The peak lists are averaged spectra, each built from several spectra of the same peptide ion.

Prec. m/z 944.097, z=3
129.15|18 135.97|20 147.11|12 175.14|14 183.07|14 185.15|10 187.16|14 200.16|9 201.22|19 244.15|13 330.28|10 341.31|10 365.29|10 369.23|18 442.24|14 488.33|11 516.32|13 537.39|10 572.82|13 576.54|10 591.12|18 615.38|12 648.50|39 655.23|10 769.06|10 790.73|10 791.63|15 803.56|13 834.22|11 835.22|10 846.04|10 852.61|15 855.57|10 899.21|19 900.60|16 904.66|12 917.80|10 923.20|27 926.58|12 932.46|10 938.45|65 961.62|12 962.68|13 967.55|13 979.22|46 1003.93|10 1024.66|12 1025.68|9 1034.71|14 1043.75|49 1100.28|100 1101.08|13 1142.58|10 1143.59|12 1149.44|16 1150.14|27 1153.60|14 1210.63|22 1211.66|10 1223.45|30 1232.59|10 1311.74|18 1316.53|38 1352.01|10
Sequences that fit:
- QAGEFVLEC(cam)SEIGDDRPLTGC(cam)SFSR (99%)
Modified residues: carbamidomethylation on C9 and carbamidomethylation on C21
Molecular formula: C118H184N34O43S2
Order not shown by the fragments: G3-E4, I12-D14, D15-R16, P17-S24
Identified fragments: {"y1+": 175.14, "b2-NH3+": 183.07, "b2+": 200.16, "y2-H2O+": 244.15, "b4-NH3+": 369.23, "y11++": 648.50, "y14++": 790.73, "y15++": 855.57, "y16++": 899.21, "p-H2O+++": 938.45, "y17++": 979.22, "y9+": 1024.66, "y9+ isotope": 1025.68, "y18++": 1043.75, "y19++": 1100.28, "y20++": 1149.44, "y21++": 1223.45, "b11-H2O+": 1232.59, "y23++": 1316.53, "y24++": 1352.01}

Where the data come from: Organism: Zea mays. Fragmented using HCD. Fragment tolerance: 0.5 m/z.